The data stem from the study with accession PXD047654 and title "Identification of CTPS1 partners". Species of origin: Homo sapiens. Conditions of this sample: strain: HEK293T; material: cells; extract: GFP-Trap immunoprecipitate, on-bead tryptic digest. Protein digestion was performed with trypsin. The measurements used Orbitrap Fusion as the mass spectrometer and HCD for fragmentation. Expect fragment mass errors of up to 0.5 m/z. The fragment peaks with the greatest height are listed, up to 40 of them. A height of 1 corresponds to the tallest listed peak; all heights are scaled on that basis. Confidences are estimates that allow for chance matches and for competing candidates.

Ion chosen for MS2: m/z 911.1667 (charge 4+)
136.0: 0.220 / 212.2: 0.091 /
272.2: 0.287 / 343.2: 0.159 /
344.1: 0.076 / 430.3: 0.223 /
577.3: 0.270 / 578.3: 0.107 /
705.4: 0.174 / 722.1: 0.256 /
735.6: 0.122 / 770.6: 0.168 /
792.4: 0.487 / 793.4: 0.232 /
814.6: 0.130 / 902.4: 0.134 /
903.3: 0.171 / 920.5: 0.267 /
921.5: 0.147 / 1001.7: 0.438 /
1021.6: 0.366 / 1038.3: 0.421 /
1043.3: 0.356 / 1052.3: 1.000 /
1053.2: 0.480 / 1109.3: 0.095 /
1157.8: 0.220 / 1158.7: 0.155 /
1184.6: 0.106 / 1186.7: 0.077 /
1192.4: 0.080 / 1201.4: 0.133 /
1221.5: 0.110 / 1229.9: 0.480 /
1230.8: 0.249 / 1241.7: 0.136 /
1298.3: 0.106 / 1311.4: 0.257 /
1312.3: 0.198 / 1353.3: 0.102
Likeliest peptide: GPAN[Deamidated]GFRGGYDGYRPSFSNTPNSGYTQSQFSAPR (uncertain); or GPANGFRGGYDGYR[Deamidated]PSFSNTPNSGYTQSQFSAPR (outside chance); or GPANGFRGGYDGYRPSFSN[Deamidated]TPNSGYTQSQFSAPR (outside chance)
Source protein: Caprin-1 (CAPRIN1, Q14444) | Residues: 627-660
What each peak is under the best match: Y immonium at 136.0, y2 at 272.2, y3 at 343.2, y4 at 430.3, y5 at 577.3, y5 M+1 at 578.3, y6 at 705.4, y13++ at 722.1, b14++ at 735.6, y14++ at 770.6, y7 at 792.4, y7 M+1 at 793.4, y8 at 920.5, b19++ at 1001.7, y9 at 1021.6, y19++ at 1038.3, b20++ at 1052.3, b22++ at 1157.8, y10 at 1184.6, b23++ at 1201.4, b24++ at 1229.9, y11 at 1241.7, b25++ at 1311.4